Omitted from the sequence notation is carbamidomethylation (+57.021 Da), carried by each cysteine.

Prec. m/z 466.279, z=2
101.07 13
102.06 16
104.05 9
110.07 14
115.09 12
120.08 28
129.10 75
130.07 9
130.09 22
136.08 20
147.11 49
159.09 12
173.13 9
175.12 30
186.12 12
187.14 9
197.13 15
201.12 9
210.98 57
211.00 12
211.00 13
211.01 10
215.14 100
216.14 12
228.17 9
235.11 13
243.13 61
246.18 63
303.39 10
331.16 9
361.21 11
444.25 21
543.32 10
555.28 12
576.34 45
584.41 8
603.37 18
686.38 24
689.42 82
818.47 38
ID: LEISKDVK (99%)
PTMs: none
Matched intensity: 65%
Cleavages seen: 6 of 7
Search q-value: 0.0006
Assignments:
102.06  imm(E)
129.10  y1-H2O
130.09  y1-NH3
147.11  y1
173.13  IS-CO internal
201.12  IS internal
215.14  a2
216.14  SK internal
228.17  y2-H2O
243.13  b2
246.18  y2
331.16  SKD internal
361.21  y3
444.25  ISKD internal
576.34  y5
686.38  b6
689.42  y6
818.47  y7

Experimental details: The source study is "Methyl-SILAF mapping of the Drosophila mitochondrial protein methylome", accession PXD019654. The sample comes from Drosophila melanogaster. The protease used was trypsin. The data were collected using HCD fragmentation.